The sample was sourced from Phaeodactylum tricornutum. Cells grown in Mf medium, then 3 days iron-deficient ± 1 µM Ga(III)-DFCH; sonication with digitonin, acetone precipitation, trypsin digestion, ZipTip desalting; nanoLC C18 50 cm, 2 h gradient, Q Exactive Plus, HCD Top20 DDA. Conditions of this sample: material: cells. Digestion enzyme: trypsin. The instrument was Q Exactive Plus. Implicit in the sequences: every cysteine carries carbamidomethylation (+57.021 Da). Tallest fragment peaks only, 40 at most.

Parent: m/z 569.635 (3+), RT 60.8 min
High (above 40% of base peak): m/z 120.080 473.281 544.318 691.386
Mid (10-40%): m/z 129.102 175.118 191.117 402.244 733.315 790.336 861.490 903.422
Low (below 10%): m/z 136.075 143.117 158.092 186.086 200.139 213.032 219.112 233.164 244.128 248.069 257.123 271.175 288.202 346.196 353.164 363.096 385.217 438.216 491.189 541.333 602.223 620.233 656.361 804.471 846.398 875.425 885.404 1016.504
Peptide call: SCDKELLGLFAANIR
Assignment confidence: 99%
Modifications: only the fixed ones; Formula: C74H123N21O23S; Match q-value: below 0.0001; Protein's organism: Phaeodactylum tricornutum
Assigned peaks:
- F immonium, 120.080
- y1-NH3, 158.092
- y1, 175.118
- AN internal, 186.086
- FA-CO internal, 191.117
- FA internal, 219.112
- DK internal, 244.128
- b2, 248.069
- AAN internal, 257.123
- y2-NH3, 271.175
- y2, 288.202
- y6^2, 346.196
- b3, 363.096
- y3-NH3, 385.217
- y3, 402.244
- y4, 473.281
- b4, 491.189
- y5, 544.318
- b5-H2O, 602.223
- b5, 620.233
- y6, 691.386
- b6, 733.315
- y7, 804.471
- b7, 846.398
- y8, 861.490
- a8, 875.425
- b8-H2O, 885.404
- b8, 903.422
- b9, 1016.504